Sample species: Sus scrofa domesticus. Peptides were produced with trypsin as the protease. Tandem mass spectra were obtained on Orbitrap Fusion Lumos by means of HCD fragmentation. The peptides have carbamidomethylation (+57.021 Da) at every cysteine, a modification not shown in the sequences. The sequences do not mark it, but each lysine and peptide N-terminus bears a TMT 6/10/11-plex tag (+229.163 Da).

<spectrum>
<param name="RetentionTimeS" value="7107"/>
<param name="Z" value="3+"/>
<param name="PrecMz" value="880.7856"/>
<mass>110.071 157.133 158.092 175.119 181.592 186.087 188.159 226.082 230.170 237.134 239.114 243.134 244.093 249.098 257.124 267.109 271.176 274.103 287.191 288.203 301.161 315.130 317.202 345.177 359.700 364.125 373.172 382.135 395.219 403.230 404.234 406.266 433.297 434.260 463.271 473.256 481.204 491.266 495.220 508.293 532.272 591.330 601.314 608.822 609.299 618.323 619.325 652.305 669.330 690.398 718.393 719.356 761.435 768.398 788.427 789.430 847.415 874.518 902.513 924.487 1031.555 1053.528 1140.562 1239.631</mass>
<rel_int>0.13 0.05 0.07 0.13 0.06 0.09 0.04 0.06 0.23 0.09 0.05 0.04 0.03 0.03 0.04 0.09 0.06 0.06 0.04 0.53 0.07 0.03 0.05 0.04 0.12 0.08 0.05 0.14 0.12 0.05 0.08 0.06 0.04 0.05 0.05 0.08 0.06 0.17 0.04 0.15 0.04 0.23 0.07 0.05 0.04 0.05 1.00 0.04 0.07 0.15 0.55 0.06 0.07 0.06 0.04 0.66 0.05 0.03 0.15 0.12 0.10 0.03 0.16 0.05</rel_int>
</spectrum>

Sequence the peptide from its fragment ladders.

With m/z 880.7856 and charge 3+, the precursor has a neutral mass of 2639.335 Da.

Beginning at water plus a proton (19.018), read the y ions from the C-terminus:
y1 175.119: +156.101 = R
y2 288.203: +113.084 = L/I
y3 403.230: +115.027 = D
y4 532.272: +129.042 = E
y5 669.330: +137.058 = H
y6 768.398: +99.068 = V
y? 924.487: +156.089 = possibly R, or G + V
y? 1053.528: +129.041 = E
y? 1140.562: +87.034 = S
y? 1239.631: +99.069 = V
MH+ exceeds the last y ion by 1400.71, corresponding to an open gap

b ladder (N-terminus first), start = proton (1.007):
b1 317.202: +316.195 = S with the terminal +229.16
b2 404.234: +87.032 = S
b3 491.266: +87.032 = S
b4 619.325: +128.059 = Q
b5 718.393: +99.068 = V
b6 789.430: +71.037 = A
b7 902.513: +113.083 = L/I
b8 1031.555: +129.042 = E

Joining the ladders at b 1031.555 and y 1239.631: 370.16 = an open gap

From these steps alone: SSSQVALE[gap 370.16]VSE[gap 156.089]VHEDLR. L is written for L/I.

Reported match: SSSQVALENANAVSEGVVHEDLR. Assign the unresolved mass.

370.16 = NANA (calculated 370.160)
156.089 = GV (calculated 156.090)
The peptide's calculated mass is 2639.335 Da.

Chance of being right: 99%
Assigned peaks: 175.12: y1+, 288.20: y2+, 403.23: y3+, 532.27: y4+, 669.33: y5+, 768.40: y6+, 924.49: y8+, 1053.53: y9+, 1140.56: y10+, 1239.63: y11+, 317.20: b1+, 404.23: b2+, 491.27: b3+, 619.33: b4+, 718.39: b5+, 789.43: b6+, 902.51: b7+, 1031.56: b8+, 158.09: y1-NH3+, 271.18: y2-NH3+, 652.31: y5-NH3+, 473.26: b3-H2O+, 601.31: b4-H2O+, 463.27: a3+, 591.33: a4+, 690.40: a5+, 761.44: a6+, 874.52: a7+, 186.09: internal NA, 226.08: internal EN-H2O, 237.13: internal VH, 239.11: internal HE-CO, 243.13: internal LE, 244.09: internal EN, 249.10: internal HE-H2O, 257.12: internal ANA, 267.11: internal HE, 274.10: internal SEG, 315.13: internal ENA, 364.13: internal HED-H2O, 373.17: internal VSEG, 382.14: internal HED, 481.20: internal VHED, 495.22: internal HEDL, 110.07: Imm-H, 230.17: tag ion